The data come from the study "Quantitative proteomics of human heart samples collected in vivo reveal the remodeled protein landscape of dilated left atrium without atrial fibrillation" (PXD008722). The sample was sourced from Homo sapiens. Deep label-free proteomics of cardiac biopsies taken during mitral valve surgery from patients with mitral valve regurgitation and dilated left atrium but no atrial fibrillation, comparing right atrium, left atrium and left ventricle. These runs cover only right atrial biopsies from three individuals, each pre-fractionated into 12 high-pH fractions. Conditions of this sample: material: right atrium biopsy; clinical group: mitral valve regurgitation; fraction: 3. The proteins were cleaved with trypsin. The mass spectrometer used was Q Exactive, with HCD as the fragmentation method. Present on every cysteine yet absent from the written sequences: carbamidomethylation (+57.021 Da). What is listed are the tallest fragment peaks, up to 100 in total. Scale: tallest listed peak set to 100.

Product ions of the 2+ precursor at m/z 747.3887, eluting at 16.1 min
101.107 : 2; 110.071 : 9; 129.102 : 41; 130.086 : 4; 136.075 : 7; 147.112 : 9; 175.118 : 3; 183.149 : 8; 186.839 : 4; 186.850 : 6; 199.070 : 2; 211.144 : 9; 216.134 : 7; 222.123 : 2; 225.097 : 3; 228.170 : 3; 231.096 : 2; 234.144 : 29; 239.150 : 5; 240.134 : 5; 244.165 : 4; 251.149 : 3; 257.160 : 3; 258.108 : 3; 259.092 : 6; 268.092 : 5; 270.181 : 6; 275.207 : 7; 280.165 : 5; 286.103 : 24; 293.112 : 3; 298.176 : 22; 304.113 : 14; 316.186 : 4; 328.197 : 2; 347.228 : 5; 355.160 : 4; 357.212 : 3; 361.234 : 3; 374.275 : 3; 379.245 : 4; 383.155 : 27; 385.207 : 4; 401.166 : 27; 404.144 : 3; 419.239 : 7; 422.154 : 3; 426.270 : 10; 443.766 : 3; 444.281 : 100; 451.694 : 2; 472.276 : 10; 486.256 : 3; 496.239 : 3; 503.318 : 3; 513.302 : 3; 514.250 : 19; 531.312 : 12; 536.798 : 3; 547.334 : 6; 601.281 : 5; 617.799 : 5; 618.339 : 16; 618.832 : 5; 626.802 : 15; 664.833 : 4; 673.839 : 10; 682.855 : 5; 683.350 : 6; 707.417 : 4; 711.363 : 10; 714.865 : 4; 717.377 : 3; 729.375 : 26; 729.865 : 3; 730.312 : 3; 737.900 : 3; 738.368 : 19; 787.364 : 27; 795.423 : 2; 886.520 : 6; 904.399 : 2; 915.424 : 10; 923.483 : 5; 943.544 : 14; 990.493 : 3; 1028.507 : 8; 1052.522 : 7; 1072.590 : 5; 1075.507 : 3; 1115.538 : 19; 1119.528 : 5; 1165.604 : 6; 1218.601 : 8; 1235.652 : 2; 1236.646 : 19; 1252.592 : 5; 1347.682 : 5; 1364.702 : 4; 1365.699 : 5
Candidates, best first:
1) KLHSLQPHACFR (confidence 0.90)
Formula: C66H104N22O16S | Monoisotopic mass: 1492.7721 Da | Precursor mass error: -6.2 ppm | Bond coverage: 7 of 11 | Measured neutral mass: 1492.763 Da | Order not shown by the fragments: P7-F11
Interpreted peaks: 175.118: y1 | 787.364: y6 | 915.424: y7 | 1028.507: y8 | 1115.538: y9 | 1252.592: y10 | 626.802: y10^2+ | 683.350: y11^2+ | 379.245: b3 | 707.417: b6 | 617.799: y10-H2O^2+ | 1347.682: y11-H2O | 361.234: b3-H2O | 101.107: a1 | 110.071: imm. H